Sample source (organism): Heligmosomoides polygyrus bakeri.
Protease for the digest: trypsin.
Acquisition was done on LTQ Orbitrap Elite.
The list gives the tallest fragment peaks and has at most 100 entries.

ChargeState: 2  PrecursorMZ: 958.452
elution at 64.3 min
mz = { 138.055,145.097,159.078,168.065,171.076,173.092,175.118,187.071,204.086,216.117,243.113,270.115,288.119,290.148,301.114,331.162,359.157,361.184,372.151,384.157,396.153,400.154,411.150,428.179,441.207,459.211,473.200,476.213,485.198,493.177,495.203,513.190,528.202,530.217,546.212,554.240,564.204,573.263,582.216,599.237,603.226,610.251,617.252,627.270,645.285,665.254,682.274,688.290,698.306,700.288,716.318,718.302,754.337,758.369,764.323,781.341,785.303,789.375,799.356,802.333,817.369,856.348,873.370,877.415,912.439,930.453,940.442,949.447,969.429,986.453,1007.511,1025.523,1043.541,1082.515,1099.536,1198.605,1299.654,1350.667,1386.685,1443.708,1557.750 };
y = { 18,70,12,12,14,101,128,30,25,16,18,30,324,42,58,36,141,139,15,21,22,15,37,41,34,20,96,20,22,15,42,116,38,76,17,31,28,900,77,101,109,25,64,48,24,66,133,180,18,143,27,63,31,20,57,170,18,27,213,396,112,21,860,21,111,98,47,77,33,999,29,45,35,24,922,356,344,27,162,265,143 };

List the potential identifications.
TADANGSTVILANDPDADR [0.99]

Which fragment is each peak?
| m/z | ion |
|---|---|
| 145.097 | a2 |
| 159.078 | int(AD-CO) |
| 173.092 | b2 |
| 175.118 | y1 |
| 187.071 | int(AD) |
| 288.119 | b3 |
| 290.148 | y2 |
| 301.114 | int(DAN) |
| 331.162 | a4 |
| 359.157 | b4 |
| 361.184 | y3 |
| 372.151 | int(ADAN) |
| 473.200 | b5 |
| 476.213 | y4 |
| 513.190 | b6-NH3 |
| 530.217 | b6 |
| 573.263 | y5 |
| 599.237 | b7-H2O |
| 617.252 | b7 |
| 688.290 | y6 |
| 700.288 | b8-H2O |
| 718.302 | b8 |
| 785.303 | y7-NH3 |
| 789.375 | a9 |
| 799.356 | b9-H2O |
| 802.333 | y7 |
| 817.369 | b9 |
| 856.348 | y8-NH3 |
| 873.370 | y8 |
| 912.439 | b10-H2O |
| 930.453 | b10 |
| 949.447 | prec-H2O^2 |
| 969.429 | y9-NH3 |
| 986.453 | y9 |
| 1025.523 | b11-H2O |
| 1043.541 | b11 |
| 1082.515 | y10-NH3 |
| 1099.536 | y10 |
| 1198.605 | y11 |
| 1299.654 | y12 |
| 1386.685 | y13 |
| 1443.708 | y14 |
| 1557.750 | y15 |

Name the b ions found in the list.
b2, b3, b4, b5, b6, b7, b8, b9, b10 and b11.

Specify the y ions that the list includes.
y1, y2, y3, y4, y5, y6, y7, y8, y9, y10, y11, y12, y13, y14 and y15.

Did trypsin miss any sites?
Zero missed sites.